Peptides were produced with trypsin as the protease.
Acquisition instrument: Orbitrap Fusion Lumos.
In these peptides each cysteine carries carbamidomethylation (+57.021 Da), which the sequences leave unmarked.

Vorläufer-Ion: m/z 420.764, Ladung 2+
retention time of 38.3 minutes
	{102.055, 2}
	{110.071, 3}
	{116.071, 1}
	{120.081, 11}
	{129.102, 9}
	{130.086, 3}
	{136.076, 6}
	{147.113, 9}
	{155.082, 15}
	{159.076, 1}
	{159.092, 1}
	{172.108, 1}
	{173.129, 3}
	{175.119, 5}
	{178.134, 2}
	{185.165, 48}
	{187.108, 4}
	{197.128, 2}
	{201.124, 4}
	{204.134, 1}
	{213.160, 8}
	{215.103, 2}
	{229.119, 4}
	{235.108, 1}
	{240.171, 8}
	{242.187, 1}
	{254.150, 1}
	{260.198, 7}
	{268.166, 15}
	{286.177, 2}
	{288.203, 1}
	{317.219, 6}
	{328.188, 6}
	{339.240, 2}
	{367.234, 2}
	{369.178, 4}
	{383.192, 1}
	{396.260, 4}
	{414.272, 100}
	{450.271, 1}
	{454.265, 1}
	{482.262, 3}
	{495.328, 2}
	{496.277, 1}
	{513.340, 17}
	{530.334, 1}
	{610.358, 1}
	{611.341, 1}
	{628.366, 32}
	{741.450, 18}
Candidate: VLDVPGIK
P(correct): 99%
Elemental formula: C39H69N9O11 | Monoisotopic mass: 839.5117 Da | Bond coverage: 7 of 7 | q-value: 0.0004 | Order not fixed by the main ion series: none
Labelled peaks: 414.272 -> y4+ | 185.165 -> a2+ | 628.366 -> y6+ | 741.450 -> y7+ | 513.340 -> y5+ | 268.166 -> PGI internal | 155.082 -> PG internal | 147.113 -> y1+ | 129.102 -> y1-H2O+ | 213.160 -> b2+ | 260.198 -> y2+ | 317.219 -> y3+ | 328.188 -> b3+ | 369.178 -> DVPG internal | 201.124 -> LD-CO internal | 396.260 -> y4-H2O+ | 229.119 -> LD internal | 187.108 -> DV-CO internal | 130.086 -> y1-NH3+ | 215.103 -> DV internal | 367.234 -> VPGI internal | 197.128 -> VP internal | 611.341 -> y6-NH3+ | 610.358 -> y6-H2O+ | 254.150 -> VPG internal | 242.187 -> y2-H2O+